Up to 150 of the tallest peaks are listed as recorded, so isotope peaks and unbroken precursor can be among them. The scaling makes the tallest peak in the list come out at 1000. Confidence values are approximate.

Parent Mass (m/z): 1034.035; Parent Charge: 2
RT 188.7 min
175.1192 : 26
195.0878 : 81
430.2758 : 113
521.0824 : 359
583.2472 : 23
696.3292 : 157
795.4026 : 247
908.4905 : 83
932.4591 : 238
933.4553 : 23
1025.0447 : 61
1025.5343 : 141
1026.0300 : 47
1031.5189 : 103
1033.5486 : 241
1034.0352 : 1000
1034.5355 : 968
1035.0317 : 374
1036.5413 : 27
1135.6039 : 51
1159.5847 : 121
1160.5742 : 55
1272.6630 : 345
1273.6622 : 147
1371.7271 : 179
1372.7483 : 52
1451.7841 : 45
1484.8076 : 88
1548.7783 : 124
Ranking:
  HGETSALVLQVGGSWDALAR: high, 90%
PTMs: none; Elemental formula: C90H143N27O29; Bonds covered: 9 of 19; From protein: Glycine cleavage system transcriptional repressor (PP_1236, Q88NH3); Location: 46-65; Organism: Pseudomonas putida; Precursor neutral mass: 2066.055 Da; Order not shown by the fragments: H1-G2, E3-A6, G12-D16, A17-A19
Labelled peaks:
175.1192  y1
195.0878  b2
430.2758  y4
583.2472  b6
696.3292  b7
795.4026  b8
908.4905  b9
932.4591  y9
933.4553  y9 iso1
1025.0447  precursor-H2O^2+
1025.5343  precursor-NH3^2+
1026.0300  precursor-NH3^2+ iso1
1031.5189  y10
1034.0352  precursor^2+
1034.5355  precursor^2+ iso1
1035.0317  precursor^2+ iso2
1036.5413  b10
1135.6039  b11
1159.5847  y11
1272.6630  y12
1273.6622  y12 iso1
1371.7271  y13
1484.8076  y14

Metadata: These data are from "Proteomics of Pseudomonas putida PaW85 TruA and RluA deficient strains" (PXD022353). The sample material stems from Pseudomonas putida KT2440. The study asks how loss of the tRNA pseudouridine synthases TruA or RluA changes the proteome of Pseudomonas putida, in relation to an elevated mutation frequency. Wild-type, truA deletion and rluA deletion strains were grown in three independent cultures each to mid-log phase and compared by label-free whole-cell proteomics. Experimental condition: strain: PaW85 (KT2440 isogenic); material: whole cells; genotype: rluA deletion; medium: M9 glucose + casamino acids; time: mid-log phase. Peptides were produced with trypsin as the protease. MS used: LTQ Orbitrap XL.